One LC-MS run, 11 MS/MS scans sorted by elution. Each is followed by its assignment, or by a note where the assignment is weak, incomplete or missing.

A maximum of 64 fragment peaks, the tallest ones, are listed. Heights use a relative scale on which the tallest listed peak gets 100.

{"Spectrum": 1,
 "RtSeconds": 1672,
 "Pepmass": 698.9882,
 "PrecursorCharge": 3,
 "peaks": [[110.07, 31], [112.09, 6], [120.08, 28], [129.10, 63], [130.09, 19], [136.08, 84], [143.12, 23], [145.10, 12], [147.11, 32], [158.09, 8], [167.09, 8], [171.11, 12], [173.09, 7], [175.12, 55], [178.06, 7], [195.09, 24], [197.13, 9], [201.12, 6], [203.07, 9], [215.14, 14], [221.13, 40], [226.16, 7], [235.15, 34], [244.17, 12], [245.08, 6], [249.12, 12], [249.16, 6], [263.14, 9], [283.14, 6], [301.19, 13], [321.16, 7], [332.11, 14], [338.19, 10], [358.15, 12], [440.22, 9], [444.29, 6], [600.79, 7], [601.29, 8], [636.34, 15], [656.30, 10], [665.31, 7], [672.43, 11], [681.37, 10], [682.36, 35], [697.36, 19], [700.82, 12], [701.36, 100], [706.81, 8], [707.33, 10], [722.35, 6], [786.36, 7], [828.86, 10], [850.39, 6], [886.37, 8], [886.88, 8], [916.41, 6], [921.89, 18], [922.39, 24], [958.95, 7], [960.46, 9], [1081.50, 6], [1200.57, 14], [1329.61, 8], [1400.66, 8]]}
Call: YVSDEVAEGGSSSEHDGVLR selected as M+2 (confidence 85%) / other (confidence 15%)
PTMs: none
Calculated monoisotopic mass: 2091.9345 Da
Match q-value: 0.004
Peaks accounted for:
- y1, 175.12
- y4, 444.29
- y12, 1200.57
- y12 2+, 600.79
- y13, 1329.61
- y13 2+, 665.31
- y14, 1400.66
- y14 2+, 700.82
- b2, 263.14
- y1-NH3, 158.09
- y13-H2O 2+, 656.30
- a2, 235.15
- int(SDE), 332.11
- imm H, 110.07
- imm R-NH3, 112.09
- imm Y, 136.08
- y12 2+ M+1, 601.29

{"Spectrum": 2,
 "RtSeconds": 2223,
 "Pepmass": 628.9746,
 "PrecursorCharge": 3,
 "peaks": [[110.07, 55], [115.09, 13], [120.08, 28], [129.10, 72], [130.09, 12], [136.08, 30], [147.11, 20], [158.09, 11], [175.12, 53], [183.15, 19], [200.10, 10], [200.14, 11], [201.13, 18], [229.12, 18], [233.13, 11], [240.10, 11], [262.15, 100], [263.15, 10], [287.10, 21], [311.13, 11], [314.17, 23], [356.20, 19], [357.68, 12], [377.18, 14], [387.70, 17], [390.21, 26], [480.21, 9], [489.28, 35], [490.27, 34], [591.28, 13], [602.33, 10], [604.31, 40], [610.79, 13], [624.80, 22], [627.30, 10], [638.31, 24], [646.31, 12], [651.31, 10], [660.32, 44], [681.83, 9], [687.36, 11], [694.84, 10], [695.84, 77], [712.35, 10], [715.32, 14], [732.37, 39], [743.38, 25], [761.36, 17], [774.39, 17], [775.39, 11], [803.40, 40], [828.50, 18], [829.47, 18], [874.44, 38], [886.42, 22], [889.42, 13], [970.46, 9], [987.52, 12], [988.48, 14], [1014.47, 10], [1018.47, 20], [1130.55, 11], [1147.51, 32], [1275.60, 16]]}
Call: IN[Deamidated]GNPLKEEDFHLDSR (confidence 99%)
PTMs: deamidation on N2
Calculated monoisotopic mass: 1883.9014 Da
Precursor error: +0.3 ppm
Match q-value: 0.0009
Peaks accounted for:
- y1, 175.12
- y2, 262.15
- y3, 377.18
- y4, 490.27
- y5 2+, 314.17
- y6, 774.39
- y6 2+, 387.70
- y7, 889.42
- y8, 1018.47
- y9, 1147.51
- y10, 1275.60
- y10 2+, 638.31
- y11 2+, 694.84
- y12 2+, 743.38
- y15 2+, 886.42
- y15 3+, 591.28
- b2, 229.12
- y1-NH3, 158.09
- b5-NH3, 480.21
- a2, 201.13
- int(N[Deamidated]GN), 287.10
- imm H, 110.07
- imm F, 120.08

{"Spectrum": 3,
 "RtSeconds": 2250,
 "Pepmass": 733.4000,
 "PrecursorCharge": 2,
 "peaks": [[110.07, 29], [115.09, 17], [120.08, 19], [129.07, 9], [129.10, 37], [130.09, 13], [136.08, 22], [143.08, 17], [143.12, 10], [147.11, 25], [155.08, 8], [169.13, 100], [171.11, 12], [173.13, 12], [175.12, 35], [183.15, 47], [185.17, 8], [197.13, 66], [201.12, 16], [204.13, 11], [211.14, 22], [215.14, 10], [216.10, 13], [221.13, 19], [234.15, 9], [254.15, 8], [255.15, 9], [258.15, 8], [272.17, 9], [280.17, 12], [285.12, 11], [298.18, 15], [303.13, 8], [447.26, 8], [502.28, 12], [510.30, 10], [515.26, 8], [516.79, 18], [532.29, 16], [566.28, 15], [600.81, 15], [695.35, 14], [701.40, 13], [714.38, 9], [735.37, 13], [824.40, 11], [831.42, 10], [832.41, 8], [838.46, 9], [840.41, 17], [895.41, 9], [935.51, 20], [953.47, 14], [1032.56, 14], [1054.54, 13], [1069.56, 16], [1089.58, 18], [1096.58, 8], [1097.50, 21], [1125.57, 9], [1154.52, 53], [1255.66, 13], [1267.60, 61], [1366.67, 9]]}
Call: PLSVSTGNTVLYSK (confidence 85%) / other (confidence 15%)
PTMs: none
Calculated monoisotopic mass: 1464.7824 Da
Precursor error: +2.1 ppm
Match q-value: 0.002
Peaks accounted for:
- y1, 147.11
- y2, 234.15
- y4, 510.30
- y10, 1069.56
- y12, 1255.66
- b2, 211.14
- b3, 298.18
- y1-H2O, 129.10
- y1-NH3, 130.09
- b3-H2O, 280.17
- b9-NH3, 840.41
- a2, 183.15
- imm Y, 136.08

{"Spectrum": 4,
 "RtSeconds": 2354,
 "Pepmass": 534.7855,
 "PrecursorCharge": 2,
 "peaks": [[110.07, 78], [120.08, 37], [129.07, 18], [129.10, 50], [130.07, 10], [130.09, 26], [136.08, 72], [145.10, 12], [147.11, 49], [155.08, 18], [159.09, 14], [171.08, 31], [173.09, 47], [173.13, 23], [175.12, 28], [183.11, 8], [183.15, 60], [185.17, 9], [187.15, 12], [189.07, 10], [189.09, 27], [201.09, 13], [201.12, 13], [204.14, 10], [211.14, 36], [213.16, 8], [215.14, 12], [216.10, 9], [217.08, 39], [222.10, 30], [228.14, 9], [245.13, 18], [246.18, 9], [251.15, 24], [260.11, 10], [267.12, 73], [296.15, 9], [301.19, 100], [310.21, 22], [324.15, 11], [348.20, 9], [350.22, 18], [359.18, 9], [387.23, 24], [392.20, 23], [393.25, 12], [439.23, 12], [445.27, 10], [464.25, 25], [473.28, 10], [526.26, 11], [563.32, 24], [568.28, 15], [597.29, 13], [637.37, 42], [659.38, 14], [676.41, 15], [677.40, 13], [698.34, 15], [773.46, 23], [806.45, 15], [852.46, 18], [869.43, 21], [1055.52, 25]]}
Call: MYPIVYPGK selected as M+1 (confidence 99%)
PTMs: none
Calculated monoisotopic mass: 1066.5521 Da
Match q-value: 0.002
Peaks accounted for:
- y1, 147.11
- y2, 204.14
- y3, 301.19
- y4, 464.25
- y5, 563.32
- y6, 676.41
- y7, 773.46
- y7 2+, 387.23
- y1-H2O, 129.10
- y1-NH3, 130.09
- y6-NH3, 659.38
- a2, 267.12
- int(PIV), 310.21
- int(YPIV), 473.28
- imm Y, 136.08

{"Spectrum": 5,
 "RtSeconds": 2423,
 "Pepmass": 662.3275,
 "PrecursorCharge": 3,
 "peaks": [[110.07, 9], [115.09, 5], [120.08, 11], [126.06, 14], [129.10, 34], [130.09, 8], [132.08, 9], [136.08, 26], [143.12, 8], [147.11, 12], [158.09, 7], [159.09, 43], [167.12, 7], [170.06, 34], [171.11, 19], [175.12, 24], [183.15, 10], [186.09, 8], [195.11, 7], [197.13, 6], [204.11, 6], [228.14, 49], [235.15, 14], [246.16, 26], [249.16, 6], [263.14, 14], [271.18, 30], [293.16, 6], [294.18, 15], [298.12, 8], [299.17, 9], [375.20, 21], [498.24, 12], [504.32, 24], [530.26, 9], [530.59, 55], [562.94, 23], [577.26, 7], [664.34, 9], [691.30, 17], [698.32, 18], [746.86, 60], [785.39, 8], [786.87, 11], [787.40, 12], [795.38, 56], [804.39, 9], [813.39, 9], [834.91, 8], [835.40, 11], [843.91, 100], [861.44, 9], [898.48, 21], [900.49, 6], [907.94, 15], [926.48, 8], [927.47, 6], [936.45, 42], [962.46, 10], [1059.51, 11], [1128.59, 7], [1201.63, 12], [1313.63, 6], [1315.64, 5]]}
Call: no reliable match

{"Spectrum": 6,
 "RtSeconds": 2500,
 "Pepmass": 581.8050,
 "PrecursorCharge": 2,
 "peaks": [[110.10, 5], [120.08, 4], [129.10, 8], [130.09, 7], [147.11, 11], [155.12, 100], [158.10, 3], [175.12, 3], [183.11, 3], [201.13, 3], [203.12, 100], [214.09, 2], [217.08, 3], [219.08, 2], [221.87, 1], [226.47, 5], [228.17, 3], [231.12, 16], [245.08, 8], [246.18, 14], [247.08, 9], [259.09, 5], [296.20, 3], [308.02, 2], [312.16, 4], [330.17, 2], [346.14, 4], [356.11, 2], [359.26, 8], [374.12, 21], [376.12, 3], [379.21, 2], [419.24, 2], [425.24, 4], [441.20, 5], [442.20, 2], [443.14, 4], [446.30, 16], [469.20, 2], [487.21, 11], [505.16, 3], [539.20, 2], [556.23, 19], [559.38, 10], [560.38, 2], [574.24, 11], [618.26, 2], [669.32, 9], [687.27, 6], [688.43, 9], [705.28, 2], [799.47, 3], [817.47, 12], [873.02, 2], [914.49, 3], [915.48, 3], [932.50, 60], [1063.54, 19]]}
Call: VMDEELSIVK (confidence 75%) / other (confidence 25%)
Peaks accounted for:
- y1, 147.11
- y2, 246.18
- y3, 359.26
- y4, 446.30
- y5, 559.38
- y6, 688.43
- y7, 817.47
- y8, 932.50
- y9, 1063.54
- b2, 231.12
- b3, 346.14
- y1-H2O, 129.10
- y1-NH3, 130.09
- y2-H2O, 228.17
- y8-H2O, 914.49
- a2, 203.12
- int(LS-H2O), 183.11
- int(LS), 201.13
- int(DE-CO), 217.08
- int(MD-CO), 219.08
- int(DE), 245.08
- int(MD), 247.08
- int(EE), 259.09
- int(ELS-H2O), 312.16
- int(ELS), 330.17
- int(DEE-H2O), 356.11
- int(DEE), 374.12
- int(MDE), 376.12
- int(DEEL), 487.21
- int(MDEE), 505.16

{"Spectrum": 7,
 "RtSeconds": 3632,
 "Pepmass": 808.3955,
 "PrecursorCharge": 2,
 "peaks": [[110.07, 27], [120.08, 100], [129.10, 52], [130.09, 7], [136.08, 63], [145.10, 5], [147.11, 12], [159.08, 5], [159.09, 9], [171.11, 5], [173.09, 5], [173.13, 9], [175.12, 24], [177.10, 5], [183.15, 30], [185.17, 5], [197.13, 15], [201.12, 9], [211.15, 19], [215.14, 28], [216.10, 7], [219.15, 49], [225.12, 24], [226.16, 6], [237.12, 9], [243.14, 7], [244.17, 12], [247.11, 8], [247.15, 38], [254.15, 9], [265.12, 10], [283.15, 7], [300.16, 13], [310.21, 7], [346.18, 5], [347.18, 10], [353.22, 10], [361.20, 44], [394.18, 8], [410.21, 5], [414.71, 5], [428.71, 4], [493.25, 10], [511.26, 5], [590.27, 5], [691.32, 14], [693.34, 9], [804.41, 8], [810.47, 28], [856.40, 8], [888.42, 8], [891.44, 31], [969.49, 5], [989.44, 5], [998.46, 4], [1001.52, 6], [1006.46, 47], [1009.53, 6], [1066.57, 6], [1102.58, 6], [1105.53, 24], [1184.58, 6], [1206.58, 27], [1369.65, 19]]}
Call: VFYTVDSLTNDWR (confidence 75%) / other (confidence 25%)
Peaks accounted for:
- y1, 175.12
- y2, 361.20
- y4, 590.27
- y5, 691.32
- y6, 804.41
- y7, 891.44
- y8, 1006.46
- y9, 1105.53
- y10, 1206.58
- y11, 1369.65
- b2, 247.15
- b3, 410.21
- b4, 511.26
- y8-NH3, 989.44
- b4-H2O, 493.25
- a2, 219.15
- int(TV-CO), 173.13
- int(LT-H2O), 197.13
- int(TV), 201.12
- int(LT), 215.14
- int(TN), 216.10
- int(YT-CO), 237.12
- int(YT-H2O), 247.11
- int(YT), 265.12
- imm F, 120.08
- imm Y, 136.08
- imm W, 159.09

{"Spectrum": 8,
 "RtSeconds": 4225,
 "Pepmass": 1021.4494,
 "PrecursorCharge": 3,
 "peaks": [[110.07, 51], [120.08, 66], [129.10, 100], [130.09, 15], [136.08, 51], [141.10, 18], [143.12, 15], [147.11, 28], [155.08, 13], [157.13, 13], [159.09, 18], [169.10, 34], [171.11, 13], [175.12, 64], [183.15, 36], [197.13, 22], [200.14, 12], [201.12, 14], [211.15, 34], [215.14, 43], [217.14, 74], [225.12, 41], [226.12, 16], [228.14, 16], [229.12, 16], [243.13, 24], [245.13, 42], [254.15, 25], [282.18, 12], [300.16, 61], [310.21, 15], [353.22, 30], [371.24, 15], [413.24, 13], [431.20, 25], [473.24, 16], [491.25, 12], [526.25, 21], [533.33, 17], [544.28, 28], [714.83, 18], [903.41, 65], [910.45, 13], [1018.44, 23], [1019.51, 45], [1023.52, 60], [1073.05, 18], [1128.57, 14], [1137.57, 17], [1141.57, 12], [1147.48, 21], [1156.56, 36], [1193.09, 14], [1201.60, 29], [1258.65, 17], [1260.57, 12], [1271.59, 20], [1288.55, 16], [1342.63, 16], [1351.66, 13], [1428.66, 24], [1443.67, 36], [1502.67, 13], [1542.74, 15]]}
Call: LGLSIDEDSGDADVDMPALEDPEADAEGSK selected as M+1 (confidence 90%)
PTMs: none
Calculated monoisotopic mass: 3060.3241 Da
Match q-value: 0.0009
Peaks accounted for:
- y1, 147.11
- y5, 491.25
- y9, 903.41
- y10, 1018.44
- y11, 1147.48
- y12, 1260.57
- y14, 1428.66
- y14 2+, 714.83
- b2, 171.11
- b4, 371.24
- b13, 1288.55
- b15, 1502.67
- y1-H2O, 129.10
- y1-NH3, 130.09
- y5-H2O, 473.24
- b4-H2O, 353.22
- a2, 143.12

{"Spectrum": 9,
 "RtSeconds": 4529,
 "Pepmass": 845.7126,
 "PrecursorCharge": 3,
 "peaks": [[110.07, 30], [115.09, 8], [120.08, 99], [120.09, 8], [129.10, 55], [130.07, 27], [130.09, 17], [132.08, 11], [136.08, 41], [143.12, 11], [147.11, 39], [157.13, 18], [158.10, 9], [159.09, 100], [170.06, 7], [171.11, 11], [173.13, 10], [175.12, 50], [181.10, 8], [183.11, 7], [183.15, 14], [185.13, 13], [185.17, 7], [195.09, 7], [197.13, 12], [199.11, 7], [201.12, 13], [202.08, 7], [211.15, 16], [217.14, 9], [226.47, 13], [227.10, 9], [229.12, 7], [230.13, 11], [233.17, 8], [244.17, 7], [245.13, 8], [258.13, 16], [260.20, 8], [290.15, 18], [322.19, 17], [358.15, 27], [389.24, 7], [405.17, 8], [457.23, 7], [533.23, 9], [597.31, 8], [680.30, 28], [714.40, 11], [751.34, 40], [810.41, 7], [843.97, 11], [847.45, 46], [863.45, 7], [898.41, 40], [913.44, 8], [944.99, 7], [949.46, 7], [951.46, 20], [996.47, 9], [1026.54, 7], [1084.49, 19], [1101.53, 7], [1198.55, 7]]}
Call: LADDQGSSLFTNSNWFAFQDDR selected as M+1 (confidence 98%)
PTMs: none
Calculated monoisotopic mass: 2533.1146 Da
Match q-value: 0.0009
Peaks accounted for:
- y1, 175.12
- y2, 290.15
- y3, 405.17
- y4, 533.23
- y5, 680.30
- y6, 751.34
- y7, 898.41
- y8, 1084.49
- y9, 1198.55
- y17 2+, 996.47
- b2, 185.13
- y1-NH3, 158.10
- a2, 157.13
- int(SL-CO), 173.13
- int(SL-H2O), 183.11
- int(SL), 201.12
- int(NS), 202.08
- imm F, 120.08
- imm W, 159.09

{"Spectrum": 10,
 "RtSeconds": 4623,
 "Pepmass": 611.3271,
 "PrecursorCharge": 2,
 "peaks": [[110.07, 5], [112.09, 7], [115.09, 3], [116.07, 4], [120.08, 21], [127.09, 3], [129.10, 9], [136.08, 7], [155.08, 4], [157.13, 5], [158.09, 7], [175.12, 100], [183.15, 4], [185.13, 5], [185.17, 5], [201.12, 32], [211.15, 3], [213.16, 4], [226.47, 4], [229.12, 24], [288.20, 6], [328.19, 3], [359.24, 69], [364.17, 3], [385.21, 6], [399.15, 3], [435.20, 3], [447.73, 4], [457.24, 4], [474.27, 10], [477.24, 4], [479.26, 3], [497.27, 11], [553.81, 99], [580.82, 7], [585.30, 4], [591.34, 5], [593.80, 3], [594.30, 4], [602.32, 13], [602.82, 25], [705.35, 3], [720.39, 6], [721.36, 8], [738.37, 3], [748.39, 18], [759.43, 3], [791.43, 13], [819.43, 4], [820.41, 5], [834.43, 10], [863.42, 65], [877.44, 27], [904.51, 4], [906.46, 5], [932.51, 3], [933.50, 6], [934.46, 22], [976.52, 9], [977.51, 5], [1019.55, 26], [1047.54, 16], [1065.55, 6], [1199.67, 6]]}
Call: DLVGVLEDAIR, carrying a sodium ion in place of a proton (+21.982 Da) at an undetermined site (confidence 90%)
Peaks accounted for:
- y1, 175.12
- y2, 288.20
- y3, 359.24
- y4, 474.27
- y8 2+, 447.73
- y9 2+, 497.27
- y10 2+, 553.81
- b2, 229.12
- b3, 328.19
- b4, 385.21
- b7, 748.39
- b8, 863.42
- b9, 934.46
- b10, 1047.54
- y1-NH3, 158.09
- y4-NH3, 457.24
- y7-H2O, 819.43
- y8-NH3, 877.44
- y9-NH3, 976.52
- a2, 201.12
- a7, 720.39
- a9, 906.46
- a10, 1019.55
- precursor-H2O 2+, 602.32
- precursor-NH3 2+, 602.82
- int(AI-CO), 157.13
- int(AI), 185.13
- int(LV-CO), 185.17
- int(LV), 213.16
- imm R-NH3, 112.09

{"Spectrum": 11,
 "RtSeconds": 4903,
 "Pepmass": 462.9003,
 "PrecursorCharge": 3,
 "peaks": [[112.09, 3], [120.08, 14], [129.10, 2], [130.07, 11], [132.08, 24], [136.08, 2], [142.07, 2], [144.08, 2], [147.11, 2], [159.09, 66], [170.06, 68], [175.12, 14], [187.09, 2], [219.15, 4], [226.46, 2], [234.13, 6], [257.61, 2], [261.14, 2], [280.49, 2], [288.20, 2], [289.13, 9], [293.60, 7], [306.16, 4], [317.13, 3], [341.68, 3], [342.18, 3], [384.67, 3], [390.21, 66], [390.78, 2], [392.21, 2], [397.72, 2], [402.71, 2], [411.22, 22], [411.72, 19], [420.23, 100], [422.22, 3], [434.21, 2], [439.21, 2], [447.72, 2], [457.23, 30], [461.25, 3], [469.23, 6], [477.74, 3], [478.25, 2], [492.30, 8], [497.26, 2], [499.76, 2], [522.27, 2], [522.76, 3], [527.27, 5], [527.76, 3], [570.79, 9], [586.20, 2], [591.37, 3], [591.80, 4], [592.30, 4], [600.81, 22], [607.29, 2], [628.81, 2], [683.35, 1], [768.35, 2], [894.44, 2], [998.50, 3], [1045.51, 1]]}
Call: WFVDPIVGFLR + a calcium ion in place of two protons (+37.947 Da) (site open) (confidence 90%)
Peaks accounted for:
- y1, 175.12
- y2, 288.20
- y4, 492.30
- y5, 591.37
- y8 2+, 477.74
- y9 2+, 527.27
- y10 2+, 600.81
- b4, 586.20
- y8-NH3 2+, 469.23
- y10-H2O 2+, 591.80
- y10-NH3 2+, 592.30
- a2, 306.16
- precursor-NH3 3+, 457.23
- imm R-NH3, 112.09
- imm F, 120.08
- imm W, 159.09

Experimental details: The sample was digested using trypsin. Note that fragmentation was by HCD.